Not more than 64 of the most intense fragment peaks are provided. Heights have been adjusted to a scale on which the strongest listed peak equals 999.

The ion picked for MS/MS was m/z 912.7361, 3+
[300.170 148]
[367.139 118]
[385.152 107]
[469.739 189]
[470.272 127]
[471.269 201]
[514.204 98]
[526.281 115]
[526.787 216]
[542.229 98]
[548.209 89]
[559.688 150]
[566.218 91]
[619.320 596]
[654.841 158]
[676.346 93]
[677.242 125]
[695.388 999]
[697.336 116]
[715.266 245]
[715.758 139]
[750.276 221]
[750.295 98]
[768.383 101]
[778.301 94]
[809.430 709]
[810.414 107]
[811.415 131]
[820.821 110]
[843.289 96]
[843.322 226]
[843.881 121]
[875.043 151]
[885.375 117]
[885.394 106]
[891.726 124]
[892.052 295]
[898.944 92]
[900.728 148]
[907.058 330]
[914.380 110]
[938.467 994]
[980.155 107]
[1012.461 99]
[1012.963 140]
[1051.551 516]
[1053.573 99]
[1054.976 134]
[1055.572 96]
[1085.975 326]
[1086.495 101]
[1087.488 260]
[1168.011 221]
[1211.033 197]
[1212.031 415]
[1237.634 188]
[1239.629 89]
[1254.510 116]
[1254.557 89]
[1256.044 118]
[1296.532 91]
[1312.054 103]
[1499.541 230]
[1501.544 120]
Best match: GGGGSSYM[Oxidation]EEM[Oxidation]YFAWLENPQSVHK
ID confidence: very likely
PTMs: oxidation on M8 and oxidation on M11 | Precursor error: +8.5 ppm | Explained intensity: 52% | Backbone bonds with an ion: 11 of 23 | Source protein: 2-oxoglutarate dehydrogenase-like, mitochondrial (OGDHL, Q9ULD0) | Observed mass: 2735.186 Da
Matched peaks:
695.388: y6
938.467: y8
809.430: y7
619.320: y10++
1051.551: y9
907.058: p-NH3+++
1085.975: y17++
1499.541: b14
1211.033: y19++
469.739: y8++
1237.634: y10
654.841: y11++
300.170: int. WL
1012.963: y16++ M+1
470.272: y4
526.281: y9++
385.152: b6-H2O
1012.461: y16++
778.301: b9-CH4SO
566.218: b7
548.209: b7-H2O
1254.557: y20++

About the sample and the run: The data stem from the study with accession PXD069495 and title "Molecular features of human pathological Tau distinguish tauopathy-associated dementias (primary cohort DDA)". Source organism: Homo sapiens. Sample conditions: material: cerebral cortex; clinical group: chronic traumatic encephalopathy; extract: sarkosyl-insoluble fraction. The peptides come from proteins digested with trypsin. MS instrument: timsTOF Pro.